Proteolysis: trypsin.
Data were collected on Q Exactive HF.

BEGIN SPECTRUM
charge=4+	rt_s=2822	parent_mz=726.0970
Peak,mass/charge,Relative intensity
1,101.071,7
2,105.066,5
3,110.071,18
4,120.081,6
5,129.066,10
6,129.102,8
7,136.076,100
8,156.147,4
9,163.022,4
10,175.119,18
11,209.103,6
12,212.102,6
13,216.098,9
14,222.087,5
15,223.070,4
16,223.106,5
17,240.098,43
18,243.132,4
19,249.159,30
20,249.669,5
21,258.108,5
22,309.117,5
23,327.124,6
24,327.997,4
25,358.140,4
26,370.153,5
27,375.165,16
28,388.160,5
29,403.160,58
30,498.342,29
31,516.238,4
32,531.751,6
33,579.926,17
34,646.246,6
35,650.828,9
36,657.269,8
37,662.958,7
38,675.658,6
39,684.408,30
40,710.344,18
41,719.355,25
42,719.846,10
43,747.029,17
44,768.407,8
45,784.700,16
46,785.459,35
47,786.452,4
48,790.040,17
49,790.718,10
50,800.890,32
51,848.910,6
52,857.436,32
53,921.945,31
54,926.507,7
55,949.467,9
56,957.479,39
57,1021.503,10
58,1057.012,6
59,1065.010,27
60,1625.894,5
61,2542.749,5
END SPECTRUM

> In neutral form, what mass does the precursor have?
First m/z − 1.00728, then × 4: 2900.359 Da.

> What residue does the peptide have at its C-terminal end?
The residue is arginine (R).

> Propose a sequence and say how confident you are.
[-17.0265]-QQYIEQSQAEIYHNRFDAVQSAHR 99%

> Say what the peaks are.
136.076 -> immonium Y; 403.160 -> b3+; 240.098 -> b2+; 957.479 -> y16++; 800.890 -> y13++; 857.436 -> y14++; 921.945 -> y15++; 1065.010 -> y18++; 719.355 -> y12++; 710.344 -> y18+++; 110.071 -> immonium H; 175.119 -> y1+; 375.165 -> a3+; 1021.503 -> y17++; 216.098 -> internal QS; 650.828 -> y11++; 768.407 -> y7+; 101.071 -> immonium Q; 212.102 -> a2+; 209.103 -> internal AH; 120.081 -> immonium F; 848.910 -> y14-NH3++; 222.087 -> b2-H2O+; 258.108 -> internal EQ; 223.070 -> b2-NH3+; 516.238 -> b4+; 243.132 -> internal IE